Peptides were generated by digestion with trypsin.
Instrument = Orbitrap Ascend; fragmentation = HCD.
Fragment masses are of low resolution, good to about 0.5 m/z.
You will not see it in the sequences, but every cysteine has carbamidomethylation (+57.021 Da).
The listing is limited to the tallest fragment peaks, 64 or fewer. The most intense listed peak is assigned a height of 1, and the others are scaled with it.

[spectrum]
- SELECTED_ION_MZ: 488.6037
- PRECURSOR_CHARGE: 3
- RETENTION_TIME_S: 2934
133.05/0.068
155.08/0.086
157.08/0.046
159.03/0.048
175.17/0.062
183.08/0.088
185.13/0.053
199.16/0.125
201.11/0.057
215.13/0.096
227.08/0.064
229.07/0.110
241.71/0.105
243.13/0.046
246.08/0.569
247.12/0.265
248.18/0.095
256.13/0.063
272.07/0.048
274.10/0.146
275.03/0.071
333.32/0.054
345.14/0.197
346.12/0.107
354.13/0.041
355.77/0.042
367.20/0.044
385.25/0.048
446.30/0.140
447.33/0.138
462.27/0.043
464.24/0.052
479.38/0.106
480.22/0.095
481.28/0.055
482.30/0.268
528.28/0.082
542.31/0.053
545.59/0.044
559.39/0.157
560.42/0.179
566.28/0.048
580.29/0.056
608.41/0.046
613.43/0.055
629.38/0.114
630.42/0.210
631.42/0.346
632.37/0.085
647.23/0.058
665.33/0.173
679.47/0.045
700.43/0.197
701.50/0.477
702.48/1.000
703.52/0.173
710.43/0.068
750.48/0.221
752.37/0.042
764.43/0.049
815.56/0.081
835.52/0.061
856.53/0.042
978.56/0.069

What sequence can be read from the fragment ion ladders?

With a charge of 3+, the precursor at m/z 488.6037 amounts to 1462.789 Da as a neutral molecule.

The y-ion series, read from the C-terminus, with a start of 19.018 (water plus a proton):
y ion 185.13: +166.11 = an unassigned stretch
y ion 272.07: +86.94 = S
y ion 385.25: +113.18 = L/I
y ion 482.30: +97.05 = P
y ion 629.38: +147.08 = F
y ion 700.43: +71.05 = A
y ion 856.53: +156.10 = a gap that fits R, or G + V (order open)
Last y ion to whole peptide (MH+): 607.27 = an unassigned stretch

For the b series, read from the N-terminus and start from a proton (1.007):
b ion 608.41: +607.40 = an unassigned stretch
b ion 665.33: +56.92 = G
b ion 764.43: +99.10 = V
b ion 835.52: +71.09 = A

Reading, N- to C-terminus: [607.40 Da]GVAFPLS[166.11 Da] (unresolved stretches are given as masses). Leu and Ile weigh the same, so both are written L.

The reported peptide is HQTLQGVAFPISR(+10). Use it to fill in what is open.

607.40: HQTLQ, 607.308 by calculation
166.11: R(+10), 166.109 by calculation
Peptide mass: 1462.792 Da (calculated).

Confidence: 99%
Matched peaks:
185.13: y1 +R(+10)
272.07: y2 +S
385.25: y3 +I
482.30: y4 +P
241.71: y4++
629.38: y5 +F
700.43: y6 +A
856.53: y8 +GV
608.41: b5
665.33: b6 +G
333.32: b6++
764.43: b7 +V
835.52: b8 +A
464.24: y4-H2O
462.27: b4-H2O
631.42: b12-H2O++
580.29: a5